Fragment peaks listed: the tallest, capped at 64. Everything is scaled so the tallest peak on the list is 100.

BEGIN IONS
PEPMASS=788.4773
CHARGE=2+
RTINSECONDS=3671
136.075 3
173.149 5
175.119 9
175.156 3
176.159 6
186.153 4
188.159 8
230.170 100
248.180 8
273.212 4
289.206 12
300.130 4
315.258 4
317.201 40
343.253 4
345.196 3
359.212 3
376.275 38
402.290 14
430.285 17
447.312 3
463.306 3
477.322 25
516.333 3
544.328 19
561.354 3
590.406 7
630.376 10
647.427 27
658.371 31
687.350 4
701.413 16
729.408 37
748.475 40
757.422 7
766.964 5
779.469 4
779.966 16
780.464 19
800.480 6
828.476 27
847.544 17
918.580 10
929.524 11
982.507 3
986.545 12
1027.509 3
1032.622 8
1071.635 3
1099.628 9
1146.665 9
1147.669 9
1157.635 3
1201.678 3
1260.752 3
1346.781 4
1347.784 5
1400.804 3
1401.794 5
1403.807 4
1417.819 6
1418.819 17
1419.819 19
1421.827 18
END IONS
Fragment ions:
376.275 y1
477.322 y2
590.406 y3
647.427 y4
748.475 y5
847.544 y6
918.580 y7
1032.622 y8
1146.665 y9
630.376 y10++
317.201 b1
430.285 b2
544.328 b3
658.371 b4
729.408 b5
828.476 b6
929.524 b7
986.545 b8
1099.628 b9
289.206 a1
402.290 a2
516.333 a3
701.413 a5
800.480 a6
1071.635 a9
779.469 parent-H2O++
779.966 parent-NH3++
300.130 int NNA
230.170 tag ion
780.464 parent-NH3++ isotope
1147.669 y9 isotope
Peptide call: [TMT6plex]-SINNAVTGLTK[TMT6plex]
Chance of being right: 0.99
Could also be: none found
Modifications: a TMT 6/10/11-plex tag on the N-terminus and a TMT 6/10/11-plex tag on K11; Elemental formula: C63[13C]8H124N16[15N]2O21; Calculated mass: 1574.9398 Da; Mass error: +0.2 ppm; Matched intensity: 76%; Backbone bonds with an ion: 10 of 10; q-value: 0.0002

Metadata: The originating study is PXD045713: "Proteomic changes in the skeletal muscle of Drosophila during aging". The sample was sourced from Drosophila melanogaster. Recorded for this sample: run type: fraction series; strain: w1118; material: thorax (skeletal muscle), male; mixed conditions: age 1 week and 8 weeks; fraction: 1. Proteolysis: trypsin. Instrument: Orbitrap Fusion (fragmentation by HCD).